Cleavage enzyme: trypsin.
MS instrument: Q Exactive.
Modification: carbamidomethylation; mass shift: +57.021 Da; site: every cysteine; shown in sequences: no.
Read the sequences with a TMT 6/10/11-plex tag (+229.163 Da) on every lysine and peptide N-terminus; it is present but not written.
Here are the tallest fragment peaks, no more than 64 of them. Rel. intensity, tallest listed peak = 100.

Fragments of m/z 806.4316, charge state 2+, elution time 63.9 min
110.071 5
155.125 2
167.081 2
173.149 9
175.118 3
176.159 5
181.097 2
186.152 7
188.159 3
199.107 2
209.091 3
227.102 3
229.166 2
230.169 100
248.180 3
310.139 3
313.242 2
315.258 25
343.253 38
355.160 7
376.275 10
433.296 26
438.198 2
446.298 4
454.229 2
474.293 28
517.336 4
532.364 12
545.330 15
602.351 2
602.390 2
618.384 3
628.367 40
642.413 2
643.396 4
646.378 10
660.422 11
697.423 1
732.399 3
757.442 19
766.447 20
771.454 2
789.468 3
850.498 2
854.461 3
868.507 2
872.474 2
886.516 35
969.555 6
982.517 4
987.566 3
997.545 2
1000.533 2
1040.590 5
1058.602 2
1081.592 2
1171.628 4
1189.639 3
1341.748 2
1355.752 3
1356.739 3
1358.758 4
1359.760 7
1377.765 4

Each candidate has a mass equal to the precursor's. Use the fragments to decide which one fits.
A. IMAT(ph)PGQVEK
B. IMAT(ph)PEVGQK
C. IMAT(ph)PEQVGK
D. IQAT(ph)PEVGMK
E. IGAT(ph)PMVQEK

C, sequence IMAT(ph)PEQVGK.

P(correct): 0.99
Peak assignments: 199.107 PE-28 internal; 209.091 PE-18 internal; 227.102 PE internal; 230.169 tag ion; 315.258 a1; 343.253 b1; 355.160 PEQ internal; 376.275 y1; 433.296 y2; 446.298 a2; 454.229 PEQV internal; 474.293 b2; 517.336 a3; 532.364 y3; 545.330 b3; 628.367 b4-98; 642.413 y4-18; 643.396 y4-17; 660.422 y4; 757.442 parent-98(2+); 771.454 y5-18; 789.468 y5; 854.461 b6-98; 868.507 y6-18; 886.516 y6; 969.555 y7-98; 982.517 b7-98; 1040.590 y8-98; 1081.592 b8-98; 1171.628 y9-98